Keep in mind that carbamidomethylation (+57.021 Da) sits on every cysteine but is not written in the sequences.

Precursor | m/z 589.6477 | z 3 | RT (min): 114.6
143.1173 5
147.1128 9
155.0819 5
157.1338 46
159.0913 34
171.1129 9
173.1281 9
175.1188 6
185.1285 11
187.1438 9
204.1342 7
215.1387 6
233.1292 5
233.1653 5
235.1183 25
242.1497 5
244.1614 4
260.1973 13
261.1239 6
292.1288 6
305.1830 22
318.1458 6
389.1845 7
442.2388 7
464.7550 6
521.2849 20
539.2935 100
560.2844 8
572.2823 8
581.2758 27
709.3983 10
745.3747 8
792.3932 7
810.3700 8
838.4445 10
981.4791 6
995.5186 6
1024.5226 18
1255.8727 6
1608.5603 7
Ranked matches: {"ALGPYQLWEAVPHTGK": 0.99}
Modifications: none | Formula: C83H123N21O22 | Calculated monoisotopic mass: 1765.9152 Da | Explained intensity: 72% | Bond coverage: 10 of 15 | Protein: RNA pseudouridine synthase (B9G79_12730, A0A1Z3NA90) | Protein positions: 132-147 | Species: Bdellovibrio bacteriovorus | Observed mass: 1765.921 Da | Order taken from the database: A1-L2, P4-L7, A10-V11
Fragment matches: int LG-CO 143.1173; y1 147.1128; int GP 155.0819; a2 157.1338; immonium W 159.0913; int LG 171.1129; b2 185.1285; y2 204.1342; int PY-CO 233.1292; int PH 235.1183; b3 242.1497; int PY 261.1239; int YQ 292.1288; y3 305.1830; int GPY 318.1458; int PYQ 389.1845; y4 442.2388; y5-H2O 521.2849; y5 539.2935; y7 709.3983; y8 838.4445; y9 1024.5226

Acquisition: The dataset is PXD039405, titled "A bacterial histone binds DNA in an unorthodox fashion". Protease used: trypsin. The peptide ions were fragmented by HCD.